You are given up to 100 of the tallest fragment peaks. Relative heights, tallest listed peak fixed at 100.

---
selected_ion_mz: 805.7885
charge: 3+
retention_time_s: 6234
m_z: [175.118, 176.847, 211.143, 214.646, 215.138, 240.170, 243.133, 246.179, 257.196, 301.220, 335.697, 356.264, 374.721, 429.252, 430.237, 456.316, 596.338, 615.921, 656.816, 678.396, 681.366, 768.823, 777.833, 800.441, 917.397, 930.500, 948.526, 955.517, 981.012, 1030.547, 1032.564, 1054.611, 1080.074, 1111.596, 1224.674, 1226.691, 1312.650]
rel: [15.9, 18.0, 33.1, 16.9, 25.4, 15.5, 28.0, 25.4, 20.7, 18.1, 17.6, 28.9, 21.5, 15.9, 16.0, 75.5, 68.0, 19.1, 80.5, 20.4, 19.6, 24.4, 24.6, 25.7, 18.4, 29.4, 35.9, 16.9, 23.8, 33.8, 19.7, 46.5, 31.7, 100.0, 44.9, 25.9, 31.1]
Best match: KKVLELDEVHIYDLYTPLVK - 0.90
PTMs: none
Calculated monoisotopic mass: 2414.3461 Da
Error: -1.0 ppm
Explained intensity: 56%
Bonds covered: 8 of 19
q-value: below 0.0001
Source protein: Oligopeptidase F (BATR1942_03410, A0ABM5LV82)
Location: 358-377
Protein's organism: Bacillus atrophaeus
Peak labels: 211.143 -> int PL; 215.138 -> int LE-CO; 240.170 -> b2-NH3+; 243.133 -> int LE; 246.179 -> y2+; 257.196 -> b2+; 356.264 -> b3+; 456.316 -> y4+; 596.338 -> b10++; 681.366 -> y11++; 948.526 -> y8+; 1030.547 -> y17++; 1054.611 -> b9+; 1080.074 -> y18++; 1111.596 -> y9+; 1224.674 -> y10+

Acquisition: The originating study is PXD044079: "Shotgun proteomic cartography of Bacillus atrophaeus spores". The sample under study is from Bacillus atrophaeus ATCC 9372. Shotgun proteomics was used to catalogue the proteome of Bacillus atrophaeus spores, a biological indicator used to test decontamination procedures. Four spore protein samples were analysed. enzyme=trypsin. MS instrument: Q Exactive HF.